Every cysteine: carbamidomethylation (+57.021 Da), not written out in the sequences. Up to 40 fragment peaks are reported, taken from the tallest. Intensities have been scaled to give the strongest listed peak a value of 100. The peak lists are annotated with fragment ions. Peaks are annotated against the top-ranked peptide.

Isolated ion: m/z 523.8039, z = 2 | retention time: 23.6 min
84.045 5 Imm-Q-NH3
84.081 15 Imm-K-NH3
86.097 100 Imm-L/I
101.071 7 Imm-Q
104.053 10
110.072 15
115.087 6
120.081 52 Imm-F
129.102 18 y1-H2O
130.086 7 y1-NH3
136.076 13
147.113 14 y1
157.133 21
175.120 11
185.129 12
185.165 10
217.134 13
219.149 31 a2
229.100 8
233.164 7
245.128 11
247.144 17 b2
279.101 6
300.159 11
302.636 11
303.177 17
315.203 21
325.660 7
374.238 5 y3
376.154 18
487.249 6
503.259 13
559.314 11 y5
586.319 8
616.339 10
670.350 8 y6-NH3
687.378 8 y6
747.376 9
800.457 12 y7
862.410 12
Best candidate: VFLQGQNIK (firm, 99%)
PTMs: none | Formula: C48H79N13O13 | Precursor error: +1.2 ppm | Share of listed intensity explained: 52% | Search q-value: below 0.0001 | Protein match: NADH cytochrome b5 reductase 3 (EmuJ_000865900, A0A068YCN9) | Protein positions: 65-73 | Species: Echinococcus multilocularis | Order not fixed by the main ion series: V1-F2, G5-Q6, N7-I8
Likely interfering peptide: LADMLAEQR, 2+, precursor 523.77. Ions: y1 175.120, b2 185.129, y2 303.177, y4 503.259, y5 616.339, y6 747.376, y7 862.410

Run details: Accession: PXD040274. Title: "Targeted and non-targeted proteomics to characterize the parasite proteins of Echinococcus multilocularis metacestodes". The material is from Echinococcus multilocularis. Recorded for this sample: material: metacestode vesicle tissue; method: nanoLC C18, Q Exactive, data-dependent label-free. The enzyme used for digestion was trypsin. Fragmentation = HCD.